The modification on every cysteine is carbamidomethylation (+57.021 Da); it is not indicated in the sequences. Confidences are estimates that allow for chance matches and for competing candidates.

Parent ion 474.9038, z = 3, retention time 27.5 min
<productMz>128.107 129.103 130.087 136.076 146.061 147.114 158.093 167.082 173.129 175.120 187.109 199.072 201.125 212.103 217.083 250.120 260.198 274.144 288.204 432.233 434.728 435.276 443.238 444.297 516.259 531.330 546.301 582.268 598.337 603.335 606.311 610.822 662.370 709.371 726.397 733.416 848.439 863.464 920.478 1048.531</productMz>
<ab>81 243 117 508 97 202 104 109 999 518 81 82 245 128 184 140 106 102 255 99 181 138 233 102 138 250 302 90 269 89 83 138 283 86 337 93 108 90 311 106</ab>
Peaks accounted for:
- Y immonium, 136.076
- y1-NH3+, 158.093
- y1+, 175.120
- b2+, 212.103
- y2+, 288.204
- y6++, 432.233
- y3+, 435.276
- y8-NH3++, 516.259
- y4+, 598.337
- y9++, 606.311
- y5-NH3+, 709.371
- y5+, 726.397
- y6+, 863.464
- y7+, 920.478
- y8+, 1048.531
Putative IDs: {"PNYQGHQYFLR": 0.99}
Monoisotopic mass: 1421.6840 Da
Explained intensity: 40%
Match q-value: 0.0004
Stretches of unproven order: P1-N2

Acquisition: Organism of origin: Homo sapiens. Recorded for this sample: material: lens fiber cells; extract: urea-insoluble fraction. Digestion enzyme: trypsin. Instrument used: Q Exactive. Fragmentation used: HCD.